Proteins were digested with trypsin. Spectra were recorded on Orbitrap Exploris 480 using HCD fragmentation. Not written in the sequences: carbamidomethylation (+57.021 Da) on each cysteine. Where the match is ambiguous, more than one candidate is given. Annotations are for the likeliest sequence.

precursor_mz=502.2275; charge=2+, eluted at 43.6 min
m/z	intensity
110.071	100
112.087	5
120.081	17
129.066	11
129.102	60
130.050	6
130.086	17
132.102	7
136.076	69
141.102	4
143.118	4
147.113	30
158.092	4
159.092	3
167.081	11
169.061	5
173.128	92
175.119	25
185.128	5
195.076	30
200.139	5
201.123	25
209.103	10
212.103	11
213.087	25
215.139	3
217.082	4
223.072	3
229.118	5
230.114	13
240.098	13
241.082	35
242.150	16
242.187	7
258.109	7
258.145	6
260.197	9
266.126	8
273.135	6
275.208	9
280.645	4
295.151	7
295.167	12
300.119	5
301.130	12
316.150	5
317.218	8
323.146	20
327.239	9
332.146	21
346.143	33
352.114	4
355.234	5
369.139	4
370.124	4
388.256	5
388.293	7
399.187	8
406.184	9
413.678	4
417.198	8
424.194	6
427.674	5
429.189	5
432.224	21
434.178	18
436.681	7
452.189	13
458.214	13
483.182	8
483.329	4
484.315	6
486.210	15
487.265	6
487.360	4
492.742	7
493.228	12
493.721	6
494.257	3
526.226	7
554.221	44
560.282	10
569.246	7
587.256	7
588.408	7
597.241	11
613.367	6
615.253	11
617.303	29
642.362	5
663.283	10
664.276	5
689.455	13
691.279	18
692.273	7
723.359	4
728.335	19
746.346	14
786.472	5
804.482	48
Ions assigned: 132.102 = y1; 295.167 = y2; 432.224 = y3; 560.282 = y5; 280.645 = y5(2+); 617.303 = y6; 746.346 = y7; 258.109 = b2; 436.681 = b8(2+); 728.335 = y7-18; 429.189 = y8-18(2+); 240.098 = b2-18; 241.082 = b2-17; 369.139 = b3-18; 370.124 = b3-17; 483.182 = b5-18; 554.221 = b6-18; 691.279 = b7-18; 346.143 = b7-18(2+); 427.674 = b8-18(2+); 230.114 = a2; 493.228 = precursor-18(2+); 266.126 = internal-GAH; 323.146 = internal-GGAH; 110.071 = imm H; 136.076 = imm Y
Peptide call: QEEGGAHYL - 99%
Modifications: none
Formula: C43H62N12O16
Error: -0.2 ppm
Bonds covered: 6 of 8
Stretches of unproven order: Q1-E2, G5-A6